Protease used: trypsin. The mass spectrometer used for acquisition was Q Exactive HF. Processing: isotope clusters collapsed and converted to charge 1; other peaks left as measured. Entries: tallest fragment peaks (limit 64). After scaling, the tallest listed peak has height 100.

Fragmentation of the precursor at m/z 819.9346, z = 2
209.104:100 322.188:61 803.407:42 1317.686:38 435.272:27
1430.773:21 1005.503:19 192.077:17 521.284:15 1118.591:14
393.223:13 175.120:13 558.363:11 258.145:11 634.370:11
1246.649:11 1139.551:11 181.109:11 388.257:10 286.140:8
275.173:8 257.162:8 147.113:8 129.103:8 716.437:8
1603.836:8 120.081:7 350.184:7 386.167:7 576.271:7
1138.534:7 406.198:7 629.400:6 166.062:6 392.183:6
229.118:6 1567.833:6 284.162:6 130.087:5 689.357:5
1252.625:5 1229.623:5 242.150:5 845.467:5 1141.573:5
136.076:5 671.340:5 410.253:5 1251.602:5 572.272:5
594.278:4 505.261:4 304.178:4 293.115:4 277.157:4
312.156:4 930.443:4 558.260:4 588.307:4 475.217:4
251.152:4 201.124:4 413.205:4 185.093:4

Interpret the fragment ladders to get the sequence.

The uncharged mass of the precursor at m/z 819.9346 (2+) is 1637.855 Da.

y ladder from the C-terminus, baseline water + proton = 19.018:
y1 147.113: +128.095 = K
y2 275.173: +128.060 = Q
y3 388.257: +113.084 = L/I
y5 558.363: +170.106 = tentatively A + V, or G + L/I, order unknown
y6 629.400: +71.037 = A
y7 716.437: +87.037 = S
y8 845.467: +129.030 = E
y9 1005.503: +160.036 = C(+57.02)
y10 1118.591: +113.088 = L/I
y11 1246.649: +128.058 = Q
y12 1317.686: +71.037 = A
y13 1430.773: +113.087 = L/I
y14 1567.833: +137.060 = H
MH+ minus the last y ion: 71.03 = A

From a start of one proton (1.007), the b ions read from the N-terminal end:
b2 209.104: +208.097 = tentatively A + H, order unknown
b3 322.188: +113.084 = L/I
b4 393.223: +71.035 = A
b5 521.284: +128.061 = Q
b6 634.370: +113.086 = L/I
b 1138.534: +504.164 = an unresolved gap

Across the two ladders, b 1138.534 to the complement of y 558.363: 57.03 = G
Across the two ladders, b 1138.534 to the complement of y 388.257: 113.08 = L/I

We match the spectrum to AHIAQLC(cam)ESAGLLQK, calculated mass 1637.856 Da. The masses do not tell L from I, so that choice is not read from the ladders.

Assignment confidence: very high
Fragment matches:
129.103,y1-18
130.087,y1-17
147.113,y1
181.109,a2
209.104,b2
242.150,int QL
251.152,int HI
257.162,y2-18
258.145,y2-17
275.173,y2
304.178,b3-18
322.188,b3
388.257,y3
393.223,b4
521.284,b5
558.363,y5
629.400,y6
634.370,b6
716.437,y7
845.467,y8
1005.503,y9
1118.591,y10
1138.534,b11
1229.623,y11-17
1246.649,y11
1317.686,y12
1430.773,y13
1567.833,y14